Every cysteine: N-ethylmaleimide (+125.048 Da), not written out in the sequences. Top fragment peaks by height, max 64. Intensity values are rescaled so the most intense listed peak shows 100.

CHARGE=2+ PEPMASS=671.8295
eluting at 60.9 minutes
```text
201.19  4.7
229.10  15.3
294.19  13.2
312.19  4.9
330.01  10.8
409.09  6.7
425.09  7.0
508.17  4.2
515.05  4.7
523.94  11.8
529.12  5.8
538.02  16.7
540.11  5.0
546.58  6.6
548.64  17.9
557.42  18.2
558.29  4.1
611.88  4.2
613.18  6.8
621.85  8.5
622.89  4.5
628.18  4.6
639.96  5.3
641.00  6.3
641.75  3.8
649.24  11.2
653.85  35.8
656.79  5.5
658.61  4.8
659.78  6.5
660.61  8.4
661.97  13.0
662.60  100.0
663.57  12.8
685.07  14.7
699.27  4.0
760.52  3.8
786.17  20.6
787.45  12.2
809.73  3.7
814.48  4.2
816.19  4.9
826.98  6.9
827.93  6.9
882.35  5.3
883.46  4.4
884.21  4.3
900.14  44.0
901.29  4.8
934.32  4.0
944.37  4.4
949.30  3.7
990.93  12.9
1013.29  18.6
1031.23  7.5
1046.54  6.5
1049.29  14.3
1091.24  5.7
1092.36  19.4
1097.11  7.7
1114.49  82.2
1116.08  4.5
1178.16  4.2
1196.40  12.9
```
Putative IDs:
- VETLNTFEDFK, 0.99
Modifications: none
Monoisotopic mass: 1341.6452 Da
Error: -0.6 ppm
Intensity explained: 61%
Bonds covered: 9 of 10
Neutral mass: 1341.644 Da
Assignments: y(2) +FK (294.19) | y(3) +D (409.09) | y(4) +E (538.02) | y(5) +F (685.07) | y(6) +T (786.17) | y(7) +N (900.14) | y(8) +L (1013.29) | y(9) +T (1114.49) | b(2) +VE (229.10) | b(3) +T (330.01) | b(8) (934.32) | b(9) +D (1049.29) | b(10) +F (1196.40) | y(7)-H2O (882.35) | y(9)-H2O 2+ (548.64) | b(3)-H2O (312.19) | b(4)-H2O (425.09) | b(5)-NH3 (540.11) | b(6)-NH3 (641.00) | b(9)-H2O (1031.23) | a(5) (529.12) | y(9) 2+ or b(5) (557.42) | prec-H2O 2+ (662.60) | y(7) isotope (901.29)

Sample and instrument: Proteolysis: trypsin. The measurements used Orbitrap Fusion Lumos as the mass spectrometer and CID for fragmentation. Expect fragment mass errors of up to 0.5 m/z.